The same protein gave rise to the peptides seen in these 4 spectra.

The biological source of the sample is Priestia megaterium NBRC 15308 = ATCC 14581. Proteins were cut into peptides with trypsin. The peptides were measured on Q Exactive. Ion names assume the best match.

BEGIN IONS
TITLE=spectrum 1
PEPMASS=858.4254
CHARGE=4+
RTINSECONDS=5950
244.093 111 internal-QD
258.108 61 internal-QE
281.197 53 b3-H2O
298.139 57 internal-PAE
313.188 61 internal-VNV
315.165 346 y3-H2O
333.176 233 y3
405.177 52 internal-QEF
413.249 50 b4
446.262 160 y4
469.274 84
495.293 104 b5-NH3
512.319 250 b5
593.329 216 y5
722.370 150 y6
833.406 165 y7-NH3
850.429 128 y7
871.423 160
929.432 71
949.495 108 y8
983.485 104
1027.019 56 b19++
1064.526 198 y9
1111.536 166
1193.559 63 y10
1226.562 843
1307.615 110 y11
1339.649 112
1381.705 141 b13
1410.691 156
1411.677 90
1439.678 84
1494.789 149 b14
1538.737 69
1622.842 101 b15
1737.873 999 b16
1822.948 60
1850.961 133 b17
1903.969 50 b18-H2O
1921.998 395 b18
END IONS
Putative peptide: AKVNVPAEASREELQDIAMANEDVQEFIEGK
Estimated confidence: very high

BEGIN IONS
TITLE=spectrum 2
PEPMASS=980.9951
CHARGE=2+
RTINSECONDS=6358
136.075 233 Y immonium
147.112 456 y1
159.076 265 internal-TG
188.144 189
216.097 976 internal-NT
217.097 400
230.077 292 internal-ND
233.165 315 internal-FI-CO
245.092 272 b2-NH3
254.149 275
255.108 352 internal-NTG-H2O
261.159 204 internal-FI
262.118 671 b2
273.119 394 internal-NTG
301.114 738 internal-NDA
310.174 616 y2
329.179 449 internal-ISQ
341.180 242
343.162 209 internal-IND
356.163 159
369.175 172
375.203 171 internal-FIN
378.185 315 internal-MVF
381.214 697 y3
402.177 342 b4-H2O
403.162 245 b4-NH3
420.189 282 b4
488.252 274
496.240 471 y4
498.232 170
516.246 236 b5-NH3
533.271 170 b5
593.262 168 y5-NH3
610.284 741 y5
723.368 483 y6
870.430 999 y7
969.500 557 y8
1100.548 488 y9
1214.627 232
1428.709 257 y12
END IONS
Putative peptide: FNTGISQLMVFINDAYK
Estimated confidence: very high

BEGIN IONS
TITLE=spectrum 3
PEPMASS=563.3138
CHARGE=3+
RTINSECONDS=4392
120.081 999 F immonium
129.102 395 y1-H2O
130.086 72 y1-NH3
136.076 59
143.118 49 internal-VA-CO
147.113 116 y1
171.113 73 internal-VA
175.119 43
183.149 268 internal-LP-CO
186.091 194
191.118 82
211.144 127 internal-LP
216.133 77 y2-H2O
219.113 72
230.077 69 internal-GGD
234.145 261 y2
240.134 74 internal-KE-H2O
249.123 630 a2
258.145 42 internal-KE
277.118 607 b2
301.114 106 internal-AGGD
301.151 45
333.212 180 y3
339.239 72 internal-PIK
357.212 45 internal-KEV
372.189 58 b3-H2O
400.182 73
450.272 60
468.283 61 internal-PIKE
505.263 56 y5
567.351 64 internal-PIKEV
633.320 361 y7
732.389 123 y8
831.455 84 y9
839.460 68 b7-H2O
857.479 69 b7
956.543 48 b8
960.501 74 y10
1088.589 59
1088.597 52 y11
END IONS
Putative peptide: FELPIKEVVAGGDVSK
Estimated confidence: very high

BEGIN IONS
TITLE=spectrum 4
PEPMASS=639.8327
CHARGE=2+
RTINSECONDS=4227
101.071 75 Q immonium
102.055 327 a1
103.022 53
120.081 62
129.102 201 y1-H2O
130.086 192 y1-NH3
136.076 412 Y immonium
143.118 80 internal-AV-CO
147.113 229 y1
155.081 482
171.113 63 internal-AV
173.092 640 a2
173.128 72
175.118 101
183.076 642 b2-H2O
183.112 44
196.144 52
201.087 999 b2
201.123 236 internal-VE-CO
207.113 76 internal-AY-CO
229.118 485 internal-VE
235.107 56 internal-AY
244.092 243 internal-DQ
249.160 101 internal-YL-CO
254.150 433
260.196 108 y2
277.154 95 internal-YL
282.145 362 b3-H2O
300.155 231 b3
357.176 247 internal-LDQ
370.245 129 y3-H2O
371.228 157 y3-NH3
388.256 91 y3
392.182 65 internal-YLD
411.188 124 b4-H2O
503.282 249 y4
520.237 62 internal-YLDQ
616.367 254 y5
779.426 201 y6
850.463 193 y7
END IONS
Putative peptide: EAVEAYLDQIK
Estimated confidence: very high

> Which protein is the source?
Leucine--tRNA ligase (leuS, A0A0B6AX58).

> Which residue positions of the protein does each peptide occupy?
EAVEAYLDQIK (276-286), FELPIKEVVAGGDVSK (352-367), FNTGISQLMVFINDAYK (673-689), AKVNVPAEASREELQDIAMANEDVQEFIEGK (756-786).

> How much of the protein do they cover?
Coverage = 75/804 residues = 9%.